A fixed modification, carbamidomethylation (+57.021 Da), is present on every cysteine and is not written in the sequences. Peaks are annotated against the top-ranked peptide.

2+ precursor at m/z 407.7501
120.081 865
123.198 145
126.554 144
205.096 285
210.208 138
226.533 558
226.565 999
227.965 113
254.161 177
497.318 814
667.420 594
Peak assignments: 497.32 -> y4, 667.42 -> y6, 205.10 -> b2, 254.16 -> internal PR, 120.08 -> imm. F
Possible identities: {"FGLPRPK": "fairly confident"}
Elemental formula: C39H63N11O8
Intensity explained: 57%
Bonds covered: 3 of 6
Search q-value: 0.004
Protein: Peptide/nickel transport system substrate-binding protein (SAMN02745226_01429, A0A1M7T0D4)
Location: 221-227
Organism: Fervidobacterium gondwanense
Precursor neutral mass: 813.486 Da

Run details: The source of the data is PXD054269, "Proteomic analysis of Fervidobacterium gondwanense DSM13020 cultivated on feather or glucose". Source species: Fervidobacterium gondwanense DSM 13020. Sample details: strain: DSM 13020; genome: CP126501. Proteolysis: trypsin. Mass spectrometer: Orbitrap Exploris 480.